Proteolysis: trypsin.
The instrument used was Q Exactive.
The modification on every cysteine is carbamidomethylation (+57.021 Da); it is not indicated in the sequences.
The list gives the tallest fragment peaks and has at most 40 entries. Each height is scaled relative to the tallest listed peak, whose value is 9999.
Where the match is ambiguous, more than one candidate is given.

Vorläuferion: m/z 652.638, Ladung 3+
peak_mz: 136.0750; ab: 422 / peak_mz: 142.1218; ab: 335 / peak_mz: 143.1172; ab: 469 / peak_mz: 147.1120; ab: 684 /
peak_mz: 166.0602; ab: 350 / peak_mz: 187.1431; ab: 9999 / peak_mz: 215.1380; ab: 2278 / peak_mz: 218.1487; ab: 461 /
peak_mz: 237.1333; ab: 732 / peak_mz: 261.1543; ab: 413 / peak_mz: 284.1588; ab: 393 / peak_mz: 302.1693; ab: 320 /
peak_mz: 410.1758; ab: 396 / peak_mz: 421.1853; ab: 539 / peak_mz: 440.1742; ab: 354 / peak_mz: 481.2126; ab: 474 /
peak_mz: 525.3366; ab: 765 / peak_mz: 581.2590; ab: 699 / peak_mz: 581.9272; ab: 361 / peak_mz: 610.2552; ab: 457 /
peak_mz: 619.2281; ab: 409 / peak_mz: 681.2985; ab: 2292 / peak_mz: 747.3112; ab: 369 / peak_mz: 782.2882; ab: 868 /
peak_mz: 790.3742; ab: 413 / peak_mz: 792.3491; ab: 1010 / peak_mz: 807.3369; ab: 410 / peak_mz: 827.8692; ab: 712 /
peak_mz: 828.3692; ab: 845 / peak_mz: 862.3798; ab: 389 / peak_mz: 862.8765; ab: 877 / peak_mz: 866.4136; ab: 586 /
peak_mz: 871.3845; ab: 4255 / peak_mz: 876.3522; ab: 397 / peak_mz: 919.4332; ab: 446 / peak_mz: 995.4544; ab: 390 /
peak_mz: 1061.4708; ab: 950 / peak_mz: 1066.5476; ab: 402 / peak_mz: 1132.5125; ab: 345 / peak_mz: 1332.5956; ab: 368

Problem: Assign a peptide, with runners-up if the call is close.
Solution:
- TLSAGGHAEHEGKPYCNK: firm

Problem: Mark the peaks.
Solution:
ion	m/z
y1	147.1120
y2	261.1543
y3	421.1853
y5	681.2985
y7	866.4136
y8	995.4544
y9	1132.5125
y11	1332.5956
y14++	792.3491
y15++	827.8692
y16++	871.3845
y16+++	581.2590
b2	215.1380
b3	302.1693
y16-H2O++	862.3798
y16-NH3++	862.8765
b3-H2O	284.1588
a2	187.1431
imm Y	136.0750
y15++ isotope	828.3692